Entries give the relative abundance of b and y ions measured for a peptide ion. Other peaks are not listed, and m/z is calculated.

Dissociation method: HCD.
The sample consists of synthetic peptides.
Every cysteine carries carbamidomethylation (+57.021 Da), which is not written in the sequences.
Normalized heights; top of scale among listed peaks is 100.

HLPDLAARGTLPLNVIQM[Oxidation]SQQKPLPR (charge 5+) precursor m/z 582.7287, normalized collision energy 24
175.119 1 y1+
251.150 23 b2+
272.172 2 y2+
344.858 1 b10+++
410.220 3 y10+++
414.903 11 b12+++
447.915 12 y11+++
452.598 2 b13+++
463.230 1 b4+
477.280 4 y8++
480.938 3 y12+++
482.309 8 y4+
490.612 6 b14+++
516.783 5 b10++
518.952 3 y13+++
523.635 10 b15+++
550.798 15 y9++
561.330 2 b16+++
573.325 100 b11++
588.998 3 y15+++
610.404 1 y5+
614.827 70 y10++
621.851 3 b12++
671.369 81 y11++
678.393 34 b13++
720.903 23 y12++
735.415 61 b14++
777.925 31 y13++
784.949 18 b15++
834.467 2 y14++
953.553 2 y8+
1145.643 2 b11+

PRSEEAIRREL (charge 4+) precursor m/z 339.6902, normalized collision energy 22
127.584 4 b2++
171.100 5 b3++
235.622 17 b4++
254.161 14 b2+
300.143 9 b5++
341.193 5 b3+
343.719 7 y5++
368.200 7 y9+++
379.238 49 y6++
408.886 9 b10+++
420.234 100 y10+++
443.759 68 y7++
470.236 8 b4+
508.280 12 y8++
551.796 57 y9++

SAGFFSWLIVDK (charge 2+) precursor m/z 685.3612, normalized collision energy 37
147.113 29 y1+
159.076 100 b2+
216.098 100 b3+
262.140 78 y2+
361.208 75 y3+
363.166 13 b4+
474.292 60 y4+
510.235 2 b5+
587.376 36 y5+
773.456 27 y6+
860.488 45 y7+
1007.556 31 y8+
1154.625 2 y9+
1211.646 8 y10+

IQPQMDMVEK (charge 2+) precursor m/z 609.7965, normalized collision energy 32
147.113 12 y1+
242.150 47 b2+
276.155 9 y2+
339.203 1 b3+
440.699 1 y7++
489.225 58 y8++
506.264 17 y4+
598.302 2 b5+
621.291 11 y5+
752.332 25 y6+
880.390 11 y7+
977.443 100 y8+

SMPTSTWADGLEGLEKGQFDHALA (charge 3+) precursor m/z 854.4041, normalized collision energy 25
219.080 20 b2+
274.176 6 y3+
411.235 7 y4+
643.330 6 y12++
673.330 9 y6+
792.904 19 y15++
850.418 17 y16++
858.410 17 y8+
880.912 6 b17++
885.936 21 y17++
978.976 32 y18++
986.505 7 y9+
1029.500 23 y19++
1073.016 40 y20++
1115.548 11 y10+
1123.540 39 y21++
1172.066 100 y22++
1180.037 7 b22++
1228.632 11 y11+

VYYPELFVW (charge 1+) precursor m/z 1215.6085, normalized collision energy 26
263.139 11 b2+
426.202 16 b3+
652.298 19 b5+
693.361 19 y5+
765.382 66 b6+
790.413 91 y6+
912.450 79 b7+
953.477 36 y7+
1011.519 100 b8+

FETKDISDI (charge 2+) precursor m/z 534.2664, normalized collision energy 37
132.102 100 y1+
247.129 56 y2+
277.118 72 b2+
311.148 3 b5++
334.161 7 y3+
378.166 12 b3+
506.261 4 b4+
621.288 64 b5+
690.367 11 y6+
734.372 17 b6+
791.415 31 y7+
821.404 5 b7+
920.457 6 y8+
936.431 10 b8+